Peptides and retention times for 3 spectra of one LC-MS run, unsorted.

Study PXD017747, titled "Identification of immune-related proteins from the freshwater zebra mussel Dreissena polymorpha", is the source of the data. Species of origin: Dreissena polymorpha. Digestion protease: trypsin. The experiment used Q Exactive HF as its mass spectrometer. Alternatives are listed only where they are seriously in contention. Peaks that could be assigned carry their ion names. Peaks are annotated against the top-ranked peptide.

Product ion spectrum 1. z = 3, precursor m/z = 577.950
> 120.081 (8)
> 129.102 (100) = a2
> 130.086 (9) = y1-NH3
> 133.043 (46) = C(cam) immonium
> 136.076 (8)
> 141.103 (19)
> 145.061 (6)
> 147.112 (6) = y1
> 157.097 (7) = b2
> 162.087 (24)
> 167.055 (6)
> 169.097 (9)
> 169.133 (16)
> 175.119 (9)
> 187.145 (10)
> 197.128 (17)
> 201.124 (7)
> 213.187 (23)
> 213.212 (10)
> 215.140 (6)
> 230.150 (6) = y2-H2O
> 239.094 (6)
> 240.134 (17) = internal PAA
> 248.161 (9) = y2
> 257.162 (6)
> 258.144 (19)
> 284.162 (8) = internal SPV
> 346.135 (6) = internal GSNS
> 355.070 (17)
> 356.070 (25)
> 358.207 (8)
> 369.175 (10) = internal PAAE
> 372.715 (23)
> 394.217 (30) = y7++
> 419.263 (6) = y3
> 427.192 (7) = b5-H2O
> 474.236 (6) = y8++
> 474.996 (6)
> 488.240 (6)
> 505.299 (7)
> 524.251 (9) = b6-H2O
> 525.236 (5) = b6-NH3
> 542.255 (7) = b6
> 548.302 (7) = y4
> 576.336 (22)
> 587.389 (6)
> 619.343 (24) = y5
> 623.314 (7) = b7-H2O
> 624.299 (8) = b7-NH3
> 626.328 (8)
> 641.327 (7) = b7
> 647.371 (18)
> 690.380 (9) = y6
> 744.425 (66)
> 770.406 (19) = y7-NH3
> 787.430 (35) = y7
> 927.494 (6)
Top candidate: VGSNSPVSGC[Carbamidomethyl]PAAEK[Carbamyl]TK
Match probability: 90%
Retention time: 31.6 min

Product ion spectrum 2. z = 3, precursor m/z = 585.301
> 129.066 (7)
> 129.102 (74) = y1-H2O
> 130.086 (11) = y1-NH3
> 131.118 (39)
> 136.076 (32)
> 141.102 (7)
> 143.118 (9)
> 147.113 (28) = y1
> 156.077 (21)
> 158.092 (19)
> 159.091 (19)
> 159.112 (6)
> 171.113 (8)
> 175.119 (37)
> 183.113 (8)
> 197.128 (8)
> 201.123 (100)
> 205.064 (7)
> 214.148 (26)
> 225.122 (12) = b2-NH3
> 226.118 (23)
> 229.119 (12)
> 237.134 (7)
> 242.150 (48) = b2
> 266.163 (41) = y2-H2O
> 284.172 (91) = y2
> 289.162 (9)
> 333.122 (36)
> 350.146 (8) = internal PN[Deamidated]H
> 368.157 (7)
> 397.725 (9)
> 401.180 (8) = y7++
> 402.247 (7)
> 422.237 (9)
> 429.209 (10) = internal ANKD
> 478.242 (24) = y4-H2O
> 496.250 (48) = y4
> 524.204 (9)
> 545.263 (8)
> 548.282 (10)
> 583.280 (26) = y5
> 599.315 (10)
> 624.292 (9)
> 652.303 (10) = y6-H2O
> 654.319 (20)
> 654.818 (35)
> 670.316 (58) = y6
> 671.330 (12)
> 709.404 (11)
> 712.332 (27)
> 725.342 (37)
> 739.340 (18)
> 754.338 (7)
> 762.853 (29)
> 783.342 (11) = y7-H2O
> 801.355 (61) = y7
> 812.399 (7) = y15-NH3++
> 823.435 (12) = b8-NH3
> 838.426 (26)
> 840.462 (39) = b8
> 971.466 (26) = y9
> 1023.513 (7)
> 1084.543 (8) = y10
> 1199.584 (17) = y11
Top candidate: IQANKDLGIMSSPN[Deamidated]HK
Match probability: 98%
Retention time: 35.2 min

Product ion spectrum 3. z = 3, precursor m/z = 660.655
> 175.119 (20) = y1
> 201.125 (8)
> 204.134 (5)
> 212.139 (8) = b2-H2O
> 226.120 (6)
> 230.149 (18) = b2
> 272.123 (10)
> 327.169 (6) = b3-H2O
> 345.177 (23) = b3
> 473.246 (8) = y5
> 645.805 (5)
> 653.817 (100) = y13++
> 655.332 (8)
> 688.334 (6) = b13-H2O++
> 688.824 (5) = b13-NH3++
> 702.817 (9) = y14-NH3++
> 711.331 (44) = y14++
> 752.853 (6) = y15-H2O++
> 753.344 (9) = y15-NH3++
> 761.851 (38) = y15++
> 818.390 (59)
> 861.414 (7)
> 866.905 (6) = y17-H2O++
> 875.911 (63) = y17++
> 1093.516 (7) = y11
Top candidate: TKDLTN[Deamidated]GRFQSSGNGPGSR
Match probability: 95%
Retention time: 25.7 min